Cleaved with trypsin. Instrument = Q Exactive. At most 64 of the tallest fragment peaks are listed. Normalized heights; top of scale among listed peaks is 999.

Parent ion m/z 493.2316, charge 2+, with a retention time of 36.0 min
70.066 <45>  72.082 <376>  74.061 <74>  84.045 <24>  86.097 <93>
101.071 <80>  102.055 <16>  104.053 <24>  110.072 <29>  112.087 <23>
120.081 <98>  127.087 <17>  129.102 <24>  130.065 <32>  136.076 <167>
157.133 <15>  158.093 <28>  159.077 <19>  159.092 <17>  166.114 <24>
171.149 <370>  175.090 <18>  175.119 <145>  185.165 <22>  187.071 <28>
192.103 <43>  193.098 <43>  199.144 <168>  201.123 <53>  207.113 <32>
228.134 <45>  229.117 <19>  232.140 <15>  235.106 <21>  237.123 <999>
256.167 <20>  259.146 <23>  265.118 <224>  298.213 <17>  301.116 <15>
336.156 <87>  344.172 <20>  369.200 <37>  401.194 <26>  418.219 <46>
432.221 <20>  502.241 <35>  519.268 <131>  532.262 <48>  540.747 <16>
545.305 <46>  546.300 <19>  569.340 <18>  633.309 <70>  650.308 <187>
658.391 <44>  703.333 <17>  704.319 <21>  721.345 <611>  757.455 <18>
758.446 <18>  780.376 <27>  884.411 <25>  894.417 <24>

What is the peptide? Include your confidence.
TYAMTGWR
Est. probability: 99%

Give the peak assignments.
74.06 [a(1)], 104.05 [imm. M], 112.09 [imm. R-NH3], 136.08 [imm. Y], 158.09 [y(1)-NH3], 159.08 [internal TG], 159.09 [imm. W], 175.12 [y(1)], 207.11 [internal YA-CO], 235.11 [internal YA], 237.12 [a(2)], 265.12 [b(2)], 336.16 [b(3)], 344.17 [y(2)-NH3], 401.19 [y(3)-NH3], 418.22 [y(3)], 502.24 [y(4)-NH3], 519.27 [y(4)], 650.31 [y(5)], 703.33 [y(6)-H2O], 704.32 [y(6)-NH3], 721.35 [y(6)], 884.41 [y(7)]
Likely interfering peptide: VVVVGENFTYGHR (3+, m/z 492.92): 199.14 [b(2)], 298.21 [b(3)], 369.20 [y(3)], 532.26 [y(4)], 633.31 [y(5)], 780.38 [y(6)], 894.42 [y(7)]